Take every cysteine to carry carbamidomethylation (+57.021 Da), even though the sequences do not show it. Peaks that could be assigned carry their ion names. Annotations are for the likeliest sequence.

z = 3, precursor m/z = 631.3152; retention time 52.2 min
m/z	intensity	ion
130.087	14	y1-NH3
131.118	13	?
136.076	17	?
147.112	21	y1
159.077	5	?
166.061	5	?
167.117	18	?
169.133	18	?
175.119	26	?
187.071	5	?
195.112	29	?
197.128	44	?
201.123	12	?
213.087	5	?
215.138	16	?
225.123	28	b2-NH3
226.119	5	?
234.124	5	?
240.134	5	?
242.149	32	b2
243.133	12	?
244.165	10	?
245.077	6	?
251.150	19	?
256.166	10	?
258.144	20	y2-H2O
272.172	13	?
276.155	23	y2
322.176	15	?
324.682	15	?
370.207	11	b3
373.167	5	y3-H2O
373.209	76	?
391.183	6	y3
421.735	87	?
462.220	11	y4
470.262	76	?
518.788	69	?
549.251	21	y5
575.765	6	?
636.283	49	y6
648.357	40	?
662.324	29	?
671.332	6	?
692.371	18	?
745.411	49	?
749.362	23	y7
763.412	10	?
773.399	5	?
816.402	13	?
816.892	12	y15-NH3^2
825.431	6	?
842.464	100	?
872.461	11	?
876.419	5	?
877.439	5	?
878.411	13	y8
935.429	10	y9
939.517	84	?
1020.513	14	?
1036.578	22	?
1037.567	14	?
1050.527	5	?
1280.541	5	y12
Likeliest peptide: LQQLKDETGELSSADEK picked at isotope +1
Match confidence: high
PTMs: none
Molecular formula: C78H131N21O33
Explained intensity: 22%
Bonds covered: 12 of 16
Protein: Regulator of nonsense transcripts 1 (UPF1, Q92900)
Residues: 588-604
Species: Homo sapiens

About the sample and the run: Organism of origin: Homo sapiens. The sample: material: colon mucosa biopsy; clinical group: rheumatoid arthritis, gastrointestinal healthy; method: label-free LC-MS/MS, Q Exactive Plus, positive DDA. Enzyme used for proteolysis: trypsin. The spectra were recorded with HCD fragmentation.